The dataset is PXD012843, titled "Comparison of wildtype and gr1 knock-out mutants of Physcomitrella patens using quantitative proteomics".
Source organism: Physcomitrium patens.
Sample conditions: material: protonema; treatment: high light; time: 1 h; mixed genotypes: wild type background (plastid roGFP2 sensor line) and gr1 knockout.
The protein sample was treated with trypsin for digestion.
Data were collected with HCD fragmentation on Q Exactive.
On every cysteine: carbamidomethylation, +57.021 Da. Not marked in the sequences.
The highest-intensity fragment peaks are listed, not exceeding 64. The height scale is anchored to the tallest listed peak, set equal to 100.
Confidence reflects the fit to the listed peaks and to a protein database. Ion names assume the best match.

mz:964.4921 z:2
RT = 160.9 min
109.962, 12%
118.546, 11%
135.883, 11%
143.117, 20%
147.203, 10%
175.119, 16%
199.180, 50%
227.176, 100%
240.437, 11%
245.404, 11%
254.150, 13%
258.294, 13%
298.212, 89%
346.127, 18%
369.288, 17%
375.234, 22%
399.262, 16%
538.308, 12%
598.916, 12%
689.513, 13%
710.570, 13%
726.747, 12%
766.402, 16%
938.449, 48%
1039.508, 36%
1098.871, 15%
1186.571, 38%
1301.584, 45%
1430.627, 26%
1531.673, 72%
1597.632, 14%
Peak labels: 175.119 is y1, 375.234 is y3, 538.308 is y4, 766.402 is y6, 938.449 is y8, 1039.508 is y9, 1186.571 is y10, 1301.584 is y11, 1430.627 is y12, 1531.673 is y13, 227.176 is b2, 298.212 is b3, 199.180 is a2, 346.127 is int. TED
Plausible peptides:
  LLAVTEDFTGDEVYSIR (99%)
Mods: none | Chemical formula: C86H134N20O30 | Calculated mass: 1926.9575 Da | From protein: Prolyl endopeptidase (LOC112283740, A0A2K1KFR4) | Neutral mass: 1926.970 Da | Stretches of unproven order: G10-D11, E12-V13, S15-I16